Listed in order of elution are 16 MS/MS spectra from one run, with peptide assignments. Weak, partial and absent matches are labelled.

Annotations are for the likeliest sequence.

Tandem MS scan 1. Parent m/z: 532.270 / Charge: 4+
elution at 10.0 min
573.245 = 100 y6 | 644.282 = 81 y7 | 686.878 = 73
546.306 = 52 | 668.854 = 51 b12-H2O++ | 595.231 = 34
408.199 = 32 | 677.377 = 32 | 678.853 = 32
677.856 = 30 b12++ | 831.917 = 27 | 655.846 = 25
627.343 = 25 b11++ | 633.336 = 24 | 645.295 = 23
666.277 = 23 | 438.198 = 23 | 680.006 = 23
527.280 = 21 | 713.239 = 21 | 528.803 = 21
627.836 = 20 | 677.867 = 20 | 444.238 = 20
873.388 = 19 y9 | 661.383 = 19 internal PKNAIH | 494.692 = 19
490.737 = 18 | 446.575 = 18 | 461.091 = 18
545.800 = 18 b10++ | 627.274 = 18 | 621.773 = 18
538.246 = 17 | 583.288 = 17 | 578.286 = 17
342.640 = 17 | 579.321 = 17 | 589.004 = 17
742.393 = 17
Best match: AEKPKNAIHTYTQAGSHMAA (prob. 90%)

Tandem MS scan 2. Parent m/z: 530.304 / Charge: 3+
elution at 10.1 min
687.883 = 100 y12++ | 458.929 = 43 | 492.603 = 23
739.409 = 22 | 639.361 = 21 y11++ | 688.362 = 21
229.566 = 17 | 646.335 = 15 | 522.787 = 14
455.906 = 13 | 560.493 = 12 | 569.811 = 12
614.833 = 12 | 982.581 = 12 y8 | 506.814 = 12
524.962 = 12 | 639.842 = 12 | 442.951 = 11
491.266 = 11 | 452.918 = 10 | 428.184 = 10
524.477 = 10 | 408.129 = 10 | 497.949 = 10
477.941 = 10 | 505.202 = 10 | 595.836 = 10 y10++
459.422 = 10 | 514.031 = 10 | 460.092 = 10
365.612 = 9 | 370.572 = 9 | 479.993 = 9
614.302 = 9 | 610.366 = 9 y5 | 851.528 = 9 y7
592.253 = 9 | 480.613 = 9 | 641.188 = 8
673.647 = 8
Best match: ITPSHAMKITYAKK (prob. 90%)

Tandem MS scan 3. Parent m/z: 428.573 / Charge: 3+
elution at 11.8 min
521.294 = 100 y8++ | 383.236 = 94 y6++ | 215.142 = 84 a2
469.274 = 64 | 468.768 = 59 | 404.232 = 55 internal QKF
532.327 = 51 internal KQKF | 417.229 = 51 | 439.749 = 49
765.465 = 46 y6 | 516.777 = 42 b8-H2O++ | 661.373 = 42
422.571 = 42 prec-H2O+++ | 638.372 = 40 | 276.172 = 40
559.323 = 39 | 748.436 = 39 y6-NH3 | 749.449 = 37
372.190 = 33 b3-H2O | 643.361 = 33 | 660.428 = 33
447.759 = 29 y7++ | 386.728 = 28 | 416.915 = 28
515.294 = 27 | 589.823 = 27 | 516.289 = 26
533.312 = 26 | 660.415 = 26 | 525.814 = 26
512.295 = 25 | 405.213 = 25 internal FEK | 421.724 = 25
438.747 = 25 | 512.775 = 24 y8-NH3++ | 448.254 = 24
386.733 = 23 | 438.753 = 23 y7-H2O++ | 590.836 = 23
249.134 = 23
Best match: ELFEKQKFKS (prob. 90%)

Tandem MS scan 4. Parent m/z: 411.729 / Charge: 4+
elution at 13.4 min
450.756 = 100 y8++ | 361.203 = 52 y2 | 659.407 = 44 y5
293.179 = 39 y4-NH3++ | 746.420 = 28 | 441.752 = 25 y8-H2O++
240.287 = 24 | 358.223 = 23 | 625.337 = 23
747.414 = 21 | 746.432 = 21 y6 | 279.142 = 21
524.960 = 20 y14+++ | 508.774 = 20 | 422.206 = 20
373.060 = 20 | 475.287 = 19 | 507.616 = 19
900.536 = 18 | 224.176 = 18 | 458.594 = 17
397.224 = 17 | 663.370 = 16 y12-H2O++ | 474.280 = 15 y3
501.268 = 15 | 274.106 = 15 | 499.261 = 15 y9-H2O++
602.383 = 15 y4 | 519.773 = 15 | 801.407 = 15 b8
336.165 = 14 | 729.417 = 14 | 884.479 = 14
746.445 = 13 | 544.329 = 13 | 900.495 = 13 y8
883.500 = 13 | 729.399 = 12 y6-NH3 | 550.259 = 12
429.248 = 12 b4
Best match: ATQKTVDGPSGKLWR (prob. 99%)

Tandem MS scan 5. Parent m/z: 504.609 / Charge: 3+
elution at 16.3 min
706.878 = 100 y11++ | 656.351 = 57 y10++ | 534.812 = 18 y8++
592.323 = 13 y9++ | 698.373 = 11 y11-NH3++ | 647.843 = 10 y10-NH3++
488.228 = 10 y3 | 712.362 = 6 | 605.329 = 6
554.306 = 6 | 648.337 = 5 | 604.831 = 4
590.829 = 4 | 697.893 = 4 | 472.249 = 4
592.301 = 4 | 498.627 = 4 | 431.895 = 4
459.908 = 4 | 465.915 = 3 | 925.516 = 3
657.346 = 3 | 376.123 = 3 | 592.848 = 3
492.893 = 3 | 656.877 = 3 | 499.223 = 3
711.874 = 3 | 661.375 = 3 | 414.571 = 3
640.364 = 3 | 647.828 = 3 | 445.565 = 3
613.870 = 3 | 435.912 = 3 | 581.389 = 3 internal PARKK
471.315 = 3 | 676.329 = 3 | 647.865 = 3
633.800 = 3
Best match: VTQDPARKKPWW (prob. 90%)

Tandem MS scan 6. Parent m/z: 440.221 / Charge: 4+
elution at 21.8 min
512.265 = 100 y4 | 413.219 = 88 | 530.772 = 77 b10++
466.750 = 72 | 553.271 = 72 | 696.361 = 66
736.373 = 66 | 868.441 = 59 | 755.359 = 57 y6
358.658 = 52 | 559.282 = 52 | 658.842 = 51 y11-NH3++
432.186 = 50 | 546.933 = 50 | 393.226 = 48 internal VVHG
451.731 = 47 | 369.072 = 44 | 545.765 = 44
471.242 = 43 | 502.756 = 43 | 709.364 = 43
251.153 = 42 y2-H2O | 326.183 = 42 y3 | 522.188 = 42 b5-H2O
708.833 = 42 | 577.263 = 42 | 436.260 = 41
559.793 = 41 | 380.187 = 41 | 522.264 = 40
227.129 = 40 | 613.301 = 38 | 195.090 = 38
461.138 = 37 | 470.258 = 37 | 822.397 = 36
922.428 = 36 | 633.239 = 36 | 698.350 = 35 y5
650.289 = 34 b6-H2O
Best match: TGHEDKVVHGWWGIH (prob. 90%)

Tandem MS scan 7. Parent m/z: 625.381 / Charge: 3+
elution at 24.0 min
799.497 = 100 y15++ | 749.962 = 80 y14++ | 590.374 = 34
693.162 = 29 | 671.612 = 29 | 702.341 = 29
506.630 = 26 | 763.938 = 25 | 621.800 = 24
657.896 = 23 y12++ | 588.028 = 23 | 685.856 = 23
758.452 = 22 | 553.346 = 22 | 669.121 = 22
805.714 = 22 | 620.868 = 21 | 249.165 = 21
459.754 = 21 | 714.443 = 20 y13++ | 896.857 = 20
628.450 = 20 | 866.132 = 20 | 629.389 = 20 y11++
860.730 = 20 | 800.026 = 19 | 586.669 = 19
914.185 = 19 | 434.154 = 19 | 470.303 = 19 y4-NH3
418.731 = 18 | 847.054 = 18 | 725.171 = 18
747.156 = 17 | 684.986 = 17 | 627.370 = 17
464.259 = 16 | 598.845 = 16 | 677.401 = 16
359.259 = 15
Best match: IYVAIGQKRSTVAQLVK (prob. 90%)

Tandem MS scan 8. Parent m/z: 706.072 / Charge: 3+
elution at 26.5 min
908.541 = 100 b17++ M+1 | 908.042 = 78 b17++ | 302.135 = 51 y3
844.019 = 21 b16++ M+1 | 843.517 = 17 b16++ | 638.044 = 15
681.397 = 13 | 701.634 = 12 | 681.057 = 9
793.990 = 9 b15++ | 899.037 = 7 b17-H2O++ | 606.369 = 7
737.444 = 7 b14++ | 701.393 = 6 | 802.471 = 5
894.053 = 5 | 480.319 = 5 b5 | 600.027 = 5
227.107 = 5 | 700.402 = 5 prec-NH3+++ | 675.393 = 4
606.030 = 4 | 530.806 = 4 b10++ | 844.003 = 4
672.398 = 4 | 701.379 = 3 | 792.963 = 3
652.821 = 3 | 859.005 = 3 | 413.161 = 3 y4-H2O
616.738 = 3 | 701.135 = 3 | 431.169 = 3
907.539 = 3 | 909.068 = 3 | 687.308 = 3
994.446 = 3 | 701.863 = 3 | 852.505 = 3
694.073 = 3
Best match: VPALVHKDTVVKSVIVEPEG (prob. 90%)

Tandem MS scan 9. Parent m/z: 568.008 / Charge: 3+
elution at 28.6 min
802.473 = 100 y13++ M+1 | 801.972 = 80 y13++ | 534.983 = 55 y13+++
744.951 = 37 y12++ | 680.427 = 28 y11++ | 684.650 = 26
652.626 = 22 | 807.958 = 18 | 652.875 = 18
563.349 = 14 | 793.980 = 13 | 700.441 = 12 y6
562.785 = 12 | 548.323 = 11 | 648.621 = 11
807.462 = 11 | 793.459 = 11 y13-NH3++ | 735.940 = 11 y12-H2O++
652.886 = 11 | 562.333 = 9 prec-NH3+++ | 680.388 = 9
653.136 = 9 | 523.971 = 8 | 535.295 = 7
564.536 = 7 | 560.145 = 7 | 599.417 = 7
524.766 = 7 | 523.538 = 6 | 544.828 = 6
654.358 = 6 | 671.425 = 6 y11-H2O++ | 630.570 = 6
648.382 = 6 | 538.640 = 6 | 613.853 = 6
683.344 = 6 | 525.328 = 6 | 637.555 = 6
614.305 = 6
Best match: VNEYKRIVLLRGLE (prob. 90%)

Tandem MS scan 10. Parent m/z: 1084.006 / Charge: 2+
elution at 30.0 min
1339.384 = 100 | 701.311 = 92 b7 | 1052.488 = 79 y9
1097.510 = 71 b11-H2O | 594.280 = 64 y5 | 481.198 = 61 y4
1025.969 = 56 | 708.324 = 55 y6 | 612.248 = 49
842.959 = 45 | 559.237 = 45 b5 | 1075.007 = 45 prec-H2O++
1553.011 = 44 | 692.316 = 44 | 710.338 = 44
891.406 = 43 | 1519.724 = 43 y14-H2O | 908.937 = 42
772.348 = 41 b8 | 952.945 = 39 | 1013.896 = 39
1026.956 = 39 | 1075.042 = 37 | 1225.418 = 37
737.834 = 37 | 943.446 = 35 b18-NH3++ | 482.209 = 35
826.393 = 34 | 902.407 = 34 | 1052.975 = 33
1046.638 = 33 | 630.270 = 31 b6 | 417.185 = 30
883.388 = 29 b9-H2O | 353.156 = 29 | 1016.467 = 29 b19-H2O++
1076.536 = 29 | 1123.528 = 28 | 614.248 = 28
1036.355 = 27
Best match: ETQAEAAAETLSKENLESM(ox)V (prob. 90%)

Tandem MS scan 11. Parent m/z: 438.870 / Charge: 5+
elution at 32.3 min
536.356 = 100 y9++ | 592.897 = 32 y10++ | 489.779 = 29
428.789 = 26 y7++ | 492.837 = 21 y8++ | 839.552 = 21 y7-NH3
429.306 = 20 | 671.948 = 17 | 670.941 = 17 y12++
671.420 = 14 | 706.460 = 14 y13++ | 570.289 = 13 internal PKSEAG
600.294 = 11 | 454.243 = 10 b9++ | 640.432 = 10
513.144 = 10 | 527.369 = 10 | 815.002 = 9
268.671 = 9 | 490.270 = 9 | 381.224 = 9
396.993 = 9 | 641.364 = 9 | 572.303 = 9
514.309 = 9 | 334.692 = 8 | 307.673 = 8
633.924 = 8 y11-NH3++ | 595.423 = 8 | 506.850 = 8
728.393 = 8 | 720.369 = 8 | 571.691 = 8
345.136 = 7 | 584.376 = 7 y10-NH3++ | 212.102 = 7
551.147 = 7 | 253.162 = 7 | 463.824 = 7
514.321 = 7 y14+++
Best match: HISPKSEAGVISKSLVRLLR (prob. 90%)

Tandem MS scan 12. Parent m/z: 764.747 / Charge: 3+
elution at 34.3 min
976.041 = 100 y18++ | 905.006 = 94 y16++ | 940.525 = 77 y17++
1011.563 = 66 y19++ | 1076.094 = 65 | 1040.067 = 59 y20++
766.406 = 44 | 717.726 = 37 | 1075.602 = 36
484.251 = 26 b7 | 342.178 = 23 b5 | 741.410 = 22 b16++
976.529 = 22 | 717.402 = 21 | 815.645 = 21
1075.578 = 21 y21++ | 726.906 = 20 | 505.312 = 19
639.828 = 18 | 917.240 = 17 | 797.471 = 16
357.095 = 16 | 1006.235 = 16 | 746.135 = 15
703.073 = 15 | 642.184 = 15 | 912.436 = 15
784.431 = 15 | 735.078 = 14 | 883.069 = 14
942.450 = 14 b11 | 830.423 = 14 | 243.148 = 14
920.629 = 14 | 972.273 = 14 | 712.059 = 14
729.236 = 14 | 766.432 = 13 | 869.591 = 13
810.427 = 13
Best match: AAAGAAATDLEVVRGKRSALFFA (prob. 90%)

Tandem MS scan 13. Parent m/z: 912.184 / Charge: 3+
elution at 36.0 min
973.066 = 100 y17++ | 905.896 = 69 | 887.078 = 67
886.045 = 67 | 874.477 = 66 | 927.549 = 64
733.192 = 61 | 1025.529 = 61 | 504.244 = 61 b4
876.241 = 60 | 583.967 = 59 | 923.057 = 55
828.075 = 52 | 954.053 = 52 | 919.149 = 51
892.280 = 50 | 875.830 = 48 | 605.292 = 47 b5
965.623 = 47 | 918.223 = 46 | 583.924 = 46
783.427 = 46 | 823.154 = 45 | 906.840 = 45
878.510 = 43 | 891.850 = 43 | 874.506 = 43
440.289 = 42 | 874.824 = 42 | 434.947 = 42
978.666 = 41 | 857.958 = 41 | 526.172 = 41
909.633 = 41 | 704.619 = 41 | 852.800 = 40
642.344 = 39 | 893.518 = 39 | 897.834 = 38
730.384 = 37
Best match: (ac)-AFKDTGKTPVEPEVAIHRIRITLT (prob. 60%); or other (prob. 40%)

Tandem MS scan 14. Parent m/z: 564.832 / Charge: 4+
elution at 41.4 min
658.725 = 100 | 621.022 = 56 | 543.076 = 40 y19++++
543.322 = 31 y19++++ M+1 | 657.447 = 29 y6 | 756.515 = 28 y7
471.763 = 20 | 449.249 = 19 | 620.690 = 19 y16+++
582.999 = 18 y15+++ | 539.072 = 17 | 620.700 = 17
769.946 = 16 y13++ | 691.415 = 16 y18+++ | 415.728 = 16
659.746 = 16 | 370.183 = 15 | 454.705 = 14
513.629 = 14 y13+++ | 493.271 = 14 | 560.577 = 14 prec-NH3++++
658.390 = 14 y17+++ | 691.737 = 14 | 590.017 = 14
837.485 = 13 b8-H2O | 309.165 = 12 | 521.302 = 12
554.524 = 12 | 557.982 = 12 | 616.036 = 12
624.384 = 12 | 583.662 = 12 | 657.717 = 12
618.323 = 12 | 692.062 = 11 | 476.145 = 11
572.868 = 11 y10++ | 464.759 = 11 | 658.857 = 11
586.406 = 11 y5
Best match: SPVLLAHHEQLFQVARKLLG (prob. 90%)

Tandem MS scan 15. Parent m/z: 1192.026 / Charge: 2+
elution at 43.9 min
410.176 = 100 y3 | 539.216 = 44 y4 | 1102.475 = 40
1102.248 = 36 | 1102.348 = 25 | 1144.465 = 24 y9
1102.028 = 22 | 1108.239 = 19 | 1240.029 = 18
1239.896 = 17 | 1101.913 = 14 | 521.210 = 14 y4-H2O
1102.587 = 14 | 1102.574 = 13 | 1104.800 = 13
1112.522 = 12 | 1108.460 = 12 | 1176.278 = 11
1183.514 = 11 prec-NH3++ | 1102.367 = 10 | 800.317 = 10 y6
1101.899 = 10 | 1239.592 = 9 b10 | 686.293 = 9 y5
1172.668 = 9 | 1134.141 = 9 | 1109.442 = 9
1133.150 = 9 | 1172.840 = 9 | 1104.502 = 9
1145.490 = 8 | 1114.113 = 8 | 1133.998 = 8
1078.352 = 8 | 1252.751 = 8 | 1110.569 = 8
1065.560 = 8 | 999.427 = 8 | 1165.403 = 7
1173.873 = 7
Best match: (ac)-MNFSGKYQLQSQENFEPFM(ox) (prob. 90%)

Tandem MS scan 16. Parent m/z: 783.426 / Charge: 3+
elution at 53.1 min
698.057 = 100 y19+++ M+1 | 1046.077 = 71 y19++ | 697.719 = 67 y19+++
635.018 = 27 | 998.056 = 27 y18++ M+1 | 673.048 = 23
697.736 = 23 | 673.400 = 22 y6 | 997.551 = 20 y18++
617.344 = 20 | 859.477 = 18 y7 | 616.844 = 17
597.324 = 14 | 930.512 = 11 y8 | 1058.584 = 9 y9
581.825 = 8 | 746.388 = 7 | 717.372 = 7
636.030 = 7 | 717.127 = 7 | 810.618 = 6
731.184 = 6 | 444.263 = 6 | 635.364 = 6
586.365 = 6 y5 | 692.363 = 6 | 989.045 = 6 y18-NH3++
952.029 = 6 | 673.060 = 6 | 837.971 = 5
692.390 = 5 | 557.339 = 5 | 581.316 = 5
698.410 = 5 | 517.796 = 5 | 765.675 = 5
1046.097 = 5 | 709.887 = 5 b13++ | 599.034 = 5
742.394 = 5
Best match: AWPPLVTHGLAFQAWSQRLLG (prob. 90%)

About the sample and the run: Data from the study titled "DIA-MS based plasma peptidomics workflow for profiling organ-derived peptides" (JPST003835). The sample was taken from Mus musculus. The sample: material: liver; extract: endogenous peptide extract. Sample preparation did not include digestion with a protease. Instrument: timsTOF HT.